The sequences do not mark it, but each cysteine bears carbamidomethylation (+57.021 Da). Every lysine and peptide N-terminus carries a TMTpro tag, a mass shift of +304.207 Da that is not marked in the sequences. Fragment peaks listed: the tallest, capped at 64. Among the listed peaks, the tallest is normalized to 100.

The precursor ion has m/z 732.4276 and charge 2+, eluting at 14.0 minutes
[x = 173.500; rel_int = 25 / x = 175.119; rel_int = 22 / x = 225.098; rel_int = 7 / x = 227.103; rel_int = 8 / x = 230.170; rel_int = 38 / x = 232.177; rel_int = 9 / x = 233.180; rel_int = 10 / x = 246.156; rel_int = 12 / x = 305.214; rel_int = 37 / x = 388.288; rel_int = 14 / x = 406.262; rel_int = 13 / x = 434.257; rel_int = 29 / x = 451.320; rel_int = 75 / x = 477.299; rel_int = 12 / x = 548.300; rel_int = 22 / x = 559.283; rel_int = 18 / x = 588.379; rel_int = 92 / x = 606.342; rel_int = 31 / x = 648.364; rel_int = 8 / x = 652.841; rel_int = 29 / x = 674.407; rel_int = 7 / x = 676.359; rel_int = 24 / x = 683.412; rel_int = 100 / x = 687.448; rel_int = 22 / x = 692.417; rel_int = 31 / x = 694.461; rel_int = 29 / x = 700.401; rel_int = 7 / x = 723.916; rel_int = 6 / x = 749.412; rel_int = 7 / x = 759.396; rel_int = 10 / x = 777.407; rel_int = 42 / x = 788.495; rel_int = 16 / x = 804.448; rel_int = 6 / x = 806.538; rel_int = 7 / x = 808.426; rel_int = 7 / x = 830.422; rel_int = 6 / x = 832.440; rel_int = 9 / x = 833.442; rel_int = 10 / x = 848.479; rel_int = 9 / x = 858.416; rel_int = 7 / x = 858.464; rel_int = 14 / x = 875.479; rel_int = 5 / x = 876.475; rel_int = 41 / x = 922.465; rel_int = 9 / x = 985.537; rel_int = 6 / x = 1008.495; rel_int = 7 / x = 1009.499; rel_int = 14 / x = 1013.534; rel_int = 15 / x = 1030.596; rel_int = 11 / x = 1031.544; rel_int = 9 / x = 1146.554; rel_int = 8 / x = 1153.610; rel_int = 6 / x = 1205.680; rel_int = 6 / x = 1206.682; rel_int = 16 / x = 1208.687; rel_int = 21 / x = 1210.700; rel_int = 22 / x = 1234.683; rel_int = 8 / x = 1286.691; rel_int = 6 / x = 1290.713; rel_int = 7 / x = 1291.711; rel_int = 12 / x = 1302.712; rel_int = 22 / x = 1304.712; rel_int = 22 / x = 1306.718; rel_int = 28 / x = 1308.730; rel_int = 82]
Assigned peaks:
mz,ion
451.320,y1
588.379,y2
687.448,y3
788.495,y4
1030.596,y6
434.257,b1
548.300,b2
676.359,b3
777.407,b4
876.475,b5
1013.534,b6
759.396,b4-H2O
858.464,b5-H2O
406.262,a1
648.364,a3
749.412,a4
848.479,a5
985.537,a6
723.916,prec-NH3²⁺
305.214,cleaved tag
Putative peptide: ENQTVHK [99%]
Mods: only the fixed ones | Molecular formula: C51[13C]14H108N14[15N]4O19 | Calculated mass: 1462.8389 Da | Mass error: +1.2 ppm | Bonds covered: 6 of 6 | Taxon: Rattus norvegicus | Neutral mass: 1462.841 Da | Order not shown by the fragments: none

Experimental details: Origin (species): Rattus norvegicus. Cleaved with trypsin. The mass spectrometer used was Orbitrap Fusion, with HCD as the fragmentation method.